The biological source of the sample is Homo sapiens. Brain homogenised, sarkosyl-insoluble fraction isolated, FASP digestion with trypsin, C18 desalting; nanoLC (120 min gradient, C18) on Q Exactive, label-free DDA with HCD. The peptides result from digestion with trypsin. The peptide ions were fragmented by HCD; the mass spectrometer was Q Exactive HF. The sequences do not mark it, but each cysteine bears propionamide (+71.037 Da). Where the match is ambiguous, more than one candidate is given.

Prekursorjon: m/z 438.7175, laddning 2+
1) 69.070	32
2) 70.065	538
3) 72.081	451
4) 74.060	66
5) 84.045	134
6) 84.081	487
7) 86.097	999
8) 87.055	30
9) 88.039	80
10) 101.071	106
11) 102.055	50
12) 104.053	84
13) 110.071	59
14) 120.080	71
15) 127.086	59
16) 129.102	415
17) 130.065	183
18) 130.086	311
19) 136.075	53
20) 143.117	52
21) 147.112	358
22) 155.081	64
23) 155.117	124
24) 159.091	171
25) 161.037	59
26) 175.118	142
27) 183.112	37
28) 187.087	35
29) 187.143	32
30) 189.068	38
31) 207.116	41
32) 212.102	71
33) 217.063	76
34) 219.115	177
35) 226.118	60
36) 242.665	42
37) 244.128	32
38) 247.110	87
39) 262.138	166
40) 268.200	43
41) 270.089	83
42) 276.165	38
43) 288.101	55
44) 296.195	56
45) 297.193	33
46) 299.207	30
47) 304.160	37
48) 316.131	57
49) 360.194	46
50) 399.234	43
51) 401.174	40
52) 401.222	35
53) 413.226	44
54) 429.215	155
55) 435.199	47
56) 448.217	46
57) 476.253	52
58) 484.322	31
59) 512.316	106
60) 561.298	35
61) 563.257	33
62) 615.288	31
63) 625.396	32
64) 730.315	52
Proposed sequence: M(ox)S(-h2o)VIWDK
Confidence: 90%
Chemical formula: C40H61N9O11S | Explained intensity: 56% | Cleavages seen: 5 of 6 | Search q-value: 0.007 | Neutral mass: 875.420 Da
Peak labels: 147.112 y1, 262.138 y2, 448.217 y3, 561.298 y4, 217.063 b2, 316.131 b3, 429.215 b4, 615.288 b5, 730.315 b6, 129.102 y1-H2O, 130.086 y1-NH3, 244.128 y2-H2O, 189.068 a2, 401.222 a4, 399.234 internal VIW, 72.081 V immonium, 84.081 K-NH3 immonium, 86.097 L/I immonium, 88.039 D immonium, 104.053 M immonium, 159.091 W immonium